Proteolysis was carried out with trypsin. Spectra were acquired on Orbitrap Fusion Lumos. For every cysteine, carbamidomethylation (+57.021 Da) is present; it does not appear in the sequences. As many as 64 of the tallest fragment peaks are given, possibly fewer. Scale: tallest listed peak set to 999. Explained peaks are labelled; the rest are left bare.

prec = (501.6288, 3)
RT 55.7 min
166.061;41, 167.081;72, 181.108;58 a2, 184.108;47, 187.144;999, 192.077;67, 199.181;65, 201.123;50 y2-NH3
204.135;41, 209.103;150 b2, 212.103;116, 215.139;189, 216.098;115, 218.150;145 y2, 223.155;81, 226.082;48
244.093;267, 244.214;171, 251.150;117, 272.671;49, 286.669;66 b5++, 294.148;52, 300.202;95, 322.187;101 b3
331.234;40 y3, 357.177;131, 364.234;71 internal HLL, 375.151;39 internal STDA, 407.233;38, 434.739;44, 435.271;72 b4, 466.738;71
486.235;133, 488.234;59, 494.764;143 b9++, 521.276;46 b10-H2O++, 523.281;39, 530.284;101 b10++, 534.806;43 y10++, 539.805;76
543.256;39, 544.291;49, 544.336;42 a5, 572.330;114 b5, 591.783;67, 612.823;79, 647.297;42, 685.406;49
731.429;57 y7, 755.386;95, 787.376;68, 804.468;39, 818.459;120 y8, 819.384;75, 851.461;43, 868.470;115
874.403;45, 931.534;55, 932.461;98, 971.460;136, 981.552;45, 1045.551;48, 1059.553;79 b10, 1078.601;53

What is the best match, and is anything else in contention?
AHLLHISTDALIAK - 0.99
Likely also present: TLNEILM[+15.9949]QHIM[+15.9949]K, charge 3, m/z 501.60; its peaks: 215.14 -> b2, 294.15 -> y2, 407.23 -> y3, 544.29 -> y4, 819.38 -> y6, 1045.55 -> y8